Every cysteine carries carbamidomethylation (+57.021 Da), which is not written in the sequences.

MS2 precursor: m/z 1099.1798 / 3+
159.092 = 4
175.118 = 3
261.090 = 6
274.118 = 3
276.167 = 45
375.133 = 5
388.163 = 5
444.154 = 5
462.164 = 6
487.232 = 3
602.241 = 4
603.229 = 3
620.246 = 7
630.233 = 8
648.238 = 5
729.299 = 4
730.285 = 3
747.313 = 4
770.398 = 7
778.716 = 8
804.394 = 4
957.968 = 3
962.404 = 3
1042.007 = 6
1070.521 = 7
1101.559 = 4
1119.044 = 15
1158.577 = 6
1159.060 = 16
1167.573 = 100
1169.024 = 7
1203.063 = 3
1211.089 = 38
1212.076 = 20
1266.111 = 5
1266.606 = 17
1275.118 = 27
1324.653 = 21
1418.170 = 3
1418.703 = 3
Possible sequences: {"MENSWVQSPPGPASCQPGRQPLSPSATGDTR": 0.99}
Mods: only the fixed ones
Elemental formula: C137H215N43O48S2
Order not shown by the fragments: M1-E2, P12-A13, S14-Q16, P17-Q20, P21-L22, P24-D29
Peak identities:
175.12,y1
276.17,y2
804.39,y8
1101.56,y11
770.40,y15^2
957.97,y18^2
1042.01,y20^2
1070.52,y21^2
1119.04,y22^2
1167.57,y23^2
1211.09,y24^2
1275.12,y25^2
1324.65,y26^2
261.09,b2
375.13,b3
462.16,b4
648.24,b5
747.31,b6
962.40,b8
1203.06,b22^2
1158.58,y23-H2O^2
1159.06,y23-NH3^2
1266.11,y25-H2O^2
1266.61,y25-NH3^2
444.15,b4-H2O
630.23,b5-H2O
729.30,b6-H2O
730.29,b6-NH3
274.12,internal-SW
388.16,internal-NSW
487.23,internal-NSWV
159.09,imm(W)

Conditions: Fragmentation method: HCD. Origin: chemical peptide synthesis.